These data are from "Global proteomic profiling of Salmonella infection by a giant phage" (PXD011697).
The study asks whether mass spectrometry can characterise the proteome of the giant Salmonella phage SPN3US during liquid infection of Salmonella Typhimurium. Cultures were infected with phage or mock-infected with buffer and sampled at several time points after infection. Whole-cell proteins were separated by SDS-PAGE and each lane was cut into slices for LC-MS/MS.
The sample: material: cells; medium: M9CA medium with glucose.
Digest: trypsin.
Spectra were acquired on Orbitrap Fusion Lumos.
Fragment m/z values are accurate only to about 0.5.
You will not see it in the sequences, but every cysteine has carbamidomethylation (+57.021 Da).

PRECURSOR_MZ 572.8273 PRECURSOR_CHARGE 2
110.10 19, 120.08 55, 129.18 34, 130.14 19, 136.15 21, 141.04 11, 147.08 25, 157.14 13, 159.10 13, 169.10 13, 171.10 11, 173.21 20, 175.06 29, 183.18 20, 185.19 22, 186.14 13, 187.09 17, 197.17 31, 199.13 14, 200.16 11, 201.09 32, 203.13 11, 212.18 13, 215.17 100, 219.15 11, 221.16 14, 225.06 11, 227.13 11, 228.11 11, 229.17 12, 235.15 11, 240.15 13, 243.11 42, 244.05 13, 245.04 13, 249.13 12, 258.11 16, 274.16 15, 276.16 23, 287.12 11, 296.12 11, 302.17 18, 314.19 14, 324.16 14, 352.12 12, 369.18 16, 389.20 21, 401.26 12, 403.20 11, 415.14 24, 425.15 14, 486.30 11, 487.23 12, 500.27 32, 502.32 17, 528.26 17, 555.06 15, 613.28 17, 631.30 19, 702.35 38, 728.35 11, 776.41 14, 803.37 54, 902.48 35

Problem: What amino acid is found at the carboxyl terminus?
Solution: The residue is lysine (K).

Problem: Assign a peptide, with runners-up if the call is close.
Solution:
  EIVTAELIEK (99%)

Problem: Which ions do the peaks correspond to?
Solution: 147.08: y1; 276.16: y2; 389.20: y3; 502.32: y4; 631.30: y5; 702.35: y6; 803.37: y7; 902.48: y8; 243.11: b2; 258.11: y2-H2O; 613.28: y5-H2O; 225.06: b2-H2O; 324.16: b3-H2O; 425.15: b4-H2O; 215.17: a2; 314.19: a3; 415.14: a4

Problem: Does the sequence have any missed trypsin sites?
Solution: Count: 0.

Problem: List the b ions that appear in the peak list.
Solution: b2.